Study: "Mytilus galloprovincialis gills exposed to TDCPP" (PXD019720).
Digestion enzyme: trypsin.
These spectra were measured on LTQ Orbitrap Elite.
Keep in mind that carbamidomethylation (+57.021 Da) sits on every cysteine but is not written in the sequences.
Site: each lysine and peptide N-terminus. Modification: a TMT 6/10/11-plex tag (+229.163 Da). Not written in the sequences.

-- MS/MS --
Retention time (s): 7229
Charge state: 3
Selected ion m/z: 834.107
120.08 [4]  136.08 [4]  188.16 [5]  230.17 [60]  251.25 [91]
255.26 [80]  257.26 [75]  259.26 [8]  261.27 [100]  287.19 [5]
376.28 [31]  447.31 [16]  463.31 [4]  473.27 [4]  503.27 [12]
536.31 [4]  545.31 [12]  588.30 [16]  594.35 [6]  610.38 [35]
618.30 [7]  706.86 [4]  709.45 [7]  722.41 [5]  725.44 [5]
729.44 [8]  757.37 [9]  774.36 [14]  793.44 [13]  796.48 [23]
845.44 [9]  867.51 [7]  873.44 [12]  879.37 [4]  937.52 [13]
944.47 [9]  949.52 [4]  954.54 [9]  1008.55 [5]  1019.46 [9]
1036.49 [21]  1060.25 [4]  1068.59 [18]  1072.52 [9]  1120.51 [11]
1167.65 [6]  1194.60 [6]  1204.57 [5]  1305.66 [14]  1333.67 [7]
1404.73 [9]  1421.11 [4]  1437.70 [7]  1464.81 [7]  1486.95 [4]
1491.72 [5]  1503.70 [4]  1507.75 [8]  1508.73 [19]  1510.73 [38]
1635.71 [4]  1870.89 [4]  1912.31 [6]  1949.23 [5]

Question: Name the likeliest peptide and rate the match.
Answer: GTDDRFDTPVVNSASVYAK
Match probability: 99%

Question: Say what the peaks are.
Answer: 230.17 [whole tag], 610.38 [y3], 376.28 [y1], 796.48 [y5], 1036.49 [b7], 1068.59 [y8], 447.31 [y2], 1305.66 [a10], 937.52 [y7-17], 503.27 [b3], 1120.51 [b8-17], 757.37 [b5-17], 1019.46 [b7-17], 954.54 [y7], 709.45 [y4], 1464.81 [y12], 867.51 [y6], 1333.67 [b10], 618.30 [b4], 1167.65 [y9], 287.19 [b1], 120.08 [immonium F], 136.08 [immonium Y]
Probable second peptide in the scan: GWDEGVAQMSK, charge 2, m/z 833.44; its peaks: 463.31 [y2], 473.27 [b2], 588.30 [b3], 594.35 [y3], 722.41 [y4], 774.36 [b5], 793.44 [y5], 873.44 [b6], 944.47 [b7], 1072.52 [b8]